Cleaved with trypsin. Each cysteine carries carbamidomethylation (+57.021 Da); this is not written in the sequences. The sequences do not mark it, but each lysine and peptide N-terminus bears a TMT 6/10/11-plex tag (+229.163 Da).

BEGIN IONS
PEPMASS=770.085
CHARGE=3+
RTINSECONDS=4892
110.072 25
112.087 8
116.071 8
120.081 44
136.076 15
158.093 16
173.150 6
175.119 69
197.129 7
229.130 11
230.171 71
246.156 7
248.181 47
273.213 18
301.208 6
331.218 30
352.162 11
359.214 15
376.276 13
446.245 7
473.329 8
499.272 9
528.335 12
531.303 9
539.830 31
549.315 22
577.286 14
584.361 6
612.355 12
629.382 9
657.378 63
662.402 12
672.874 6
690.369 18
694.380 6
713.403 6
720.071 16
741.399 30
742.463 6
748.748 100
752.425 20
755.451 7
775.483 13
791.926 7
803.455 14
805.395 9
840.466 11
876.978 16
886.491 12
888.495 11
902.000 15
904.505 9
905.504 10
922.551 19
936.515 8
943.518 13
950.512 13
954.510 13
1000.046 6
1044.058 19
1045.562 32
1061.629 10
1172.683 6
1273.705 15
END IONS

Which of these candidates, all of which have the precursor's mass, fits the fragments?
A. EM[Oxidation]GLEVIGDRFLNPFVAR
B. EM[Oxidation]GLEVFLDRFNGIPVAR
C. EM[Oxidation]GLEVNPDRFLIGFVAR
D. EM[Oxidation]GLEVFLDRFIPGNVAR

The answer is C, EM[Oxidation]GLEVNPDRFLIGFVAR. Count the b and y ions that match: 6 for A, 7 for B, 11 for C and 7 for D.

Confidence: 99%
Identified fragments:
imm. R-NH3: 112.087
imm. F: 120.081
y_1-NH3: 158.093
y_1: 175.119
y_2-NH3: 229.130
whole tag: 230.171
y_2: 246.156
a_1: 331.218
b_1: 359.214
b_3-CH4SO: 499.272
y_9^2: 539.830
y_5: 549.315
b_4-CH4SO: 612.355
y_6: 662.402
y_12-NH3^2: 694.380
b_5-CH4SO: 741.399
precursor-CH4SO^3: 748.748
y_13^2: 752.425
y_7: 775.483
b_5: 805.395
b_6-CH4SO: 840.466
y_16^2: 902.000
y_8: 922.551
b_7-CH4SO: 954.510
y_9-NH3: 1061.629
y_11-NH3: 1273.705